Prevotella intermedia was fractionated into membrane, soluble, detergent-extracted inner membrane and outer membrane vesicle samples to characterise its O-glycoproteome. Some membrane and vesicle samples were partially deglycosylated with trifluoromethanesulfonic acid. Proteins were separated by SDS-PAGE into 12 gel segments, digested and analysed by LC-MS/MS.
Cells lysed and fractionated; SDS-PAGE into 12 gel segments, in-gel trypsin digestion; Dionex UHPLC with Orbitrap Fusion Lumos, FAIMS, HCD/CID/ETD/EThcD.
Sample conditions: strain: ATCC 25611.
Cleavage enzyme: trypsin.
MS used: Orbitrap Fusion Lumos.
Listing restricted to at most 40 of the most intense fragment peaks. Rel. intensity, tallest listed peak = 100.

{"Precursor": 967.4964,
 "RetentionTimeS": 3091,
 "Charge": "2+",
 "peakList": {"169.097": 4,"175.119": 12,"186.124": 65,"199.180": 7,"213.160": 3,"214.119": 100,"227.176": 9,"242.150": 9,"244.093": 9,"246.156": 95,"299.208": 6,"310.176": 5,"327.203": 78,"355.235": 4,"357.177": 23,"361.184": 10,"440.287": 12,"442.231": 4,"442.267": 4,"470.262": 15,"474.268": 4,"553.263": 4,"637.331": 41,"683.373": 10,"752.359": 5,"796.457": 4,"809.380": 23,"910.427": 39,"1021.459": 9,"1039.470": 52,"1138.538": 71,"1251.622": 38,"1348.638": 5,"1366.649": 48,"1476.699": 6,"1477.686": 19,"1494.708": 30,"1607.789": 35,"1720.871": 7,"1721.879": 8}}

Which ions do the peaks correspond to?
{"175.119": "y1", "246.156": "y2", "361.184": "y3", "474.268": "y4", "637.331": "y5", "752.359": "y6", "809.380": "y7", "910.427": "y8", "1039.470": "y9", "1138.538": "y10", "1251.622": "y11", "1366.649": "y12", "1494.708": "y13", "1607.789": "y14", "1720.871": "y15", "214.119": "b2", "327.203": "b3", "440.287": "b4", "683.373": "b6", "796.457": "b7", "1021.459": "y9-H2O", "1348.638": "y12-H2O", "1476.699": "y13-H2O", "1477.686": "y13-NH3", "310.176": "b3-NH3", "186.124": "a2", "299.208": "a3", "199.180": "int(IL-CO)", "213.160": "int(VI)", "227.176": "int(IL)", "242.150": "int(LQ)", "244.093": "int(QD)", "355.235": "int(ILQ)", "357.177": "int(LQD)", "470.262": "int(ILQD)", "1721.879": "y15 13C"}

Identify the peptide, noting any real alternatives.
  NVILQDIVETGDYIDAR (confidence 99%)

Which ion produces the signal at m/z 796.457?
m/z 796.457 is due to b7, that is, the first 7 residues (NVILQDI), charge 1+.

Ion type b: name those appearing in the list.
b2, b3, b4, b6 and b7.

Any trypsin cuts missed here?
No.

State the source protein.
Diadenylate cyclase (dacA, A0A1P8JIW7), residues 139 to 155.